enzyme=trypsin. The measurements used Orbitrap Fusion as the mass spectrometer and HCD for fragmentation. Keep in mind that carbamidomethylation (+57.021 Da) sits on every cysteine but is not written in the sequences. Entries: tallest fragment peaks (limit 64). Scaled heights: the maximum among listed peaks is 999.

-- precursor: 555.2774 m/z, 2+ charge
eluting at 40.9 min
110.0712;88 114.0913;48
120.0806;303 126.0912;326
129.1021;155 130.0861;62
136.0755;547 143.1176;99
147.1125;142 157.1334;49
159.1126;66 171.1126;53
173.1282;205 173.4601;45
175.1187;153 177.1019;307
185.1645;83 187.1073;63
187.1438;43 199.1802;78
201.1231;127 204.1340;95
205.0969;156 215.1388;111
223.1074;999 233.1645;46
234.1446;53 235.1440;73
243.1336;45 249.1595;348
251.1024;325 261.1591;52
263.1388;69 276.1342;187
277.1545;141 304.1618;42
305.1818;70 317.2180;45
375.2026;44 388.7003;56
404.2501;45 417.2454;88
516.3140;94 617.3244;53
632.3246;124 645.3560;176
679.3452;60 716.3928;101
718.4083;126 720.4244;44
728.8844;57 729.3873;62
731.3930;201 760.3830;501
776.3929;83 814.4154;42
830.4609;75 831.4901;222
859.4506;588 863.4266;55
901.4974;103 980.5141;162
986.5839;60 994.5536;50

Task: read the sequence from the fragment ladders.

The precursor ion at m/z 555.2774 carries charge 2+, so its neutral mass is 1108.540 Da.

Here is the y series, read from the C-terminus and starting from water plus a proton (19.018):
y1 175.1187: +156.1009 = R
y2 304.1618: +129.0431 = E
y3 417.2454: +113.0836 = L/I
y4 516.3140: +99.0686 = V
y5 645.3560: +129.0420 = E
y6 760.3830: +115.0270 = D
y7 859.4506: +99.0676 = V
Whole peptide (MH+) minus the last y ion: 250.10 = possibly S + Y

So far the sequence reads [gap 250.10]VDEVLER, with masses in place of the unread parts. Any L could be I.

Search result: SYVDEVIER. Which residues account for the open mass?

250.10 = SY (calculated 250.095)
Peptide mass: 1108.540 Da (calculated).

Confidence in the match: secure, 99%
Explained peaks:
175.1187: y1
304.1618: y2
417.2454: y3
516.3140: y4
645.3560: y5
760.3830: y6
859.4506: y7
251.1024: b2
223.1074: a2
136.0755: Y immonium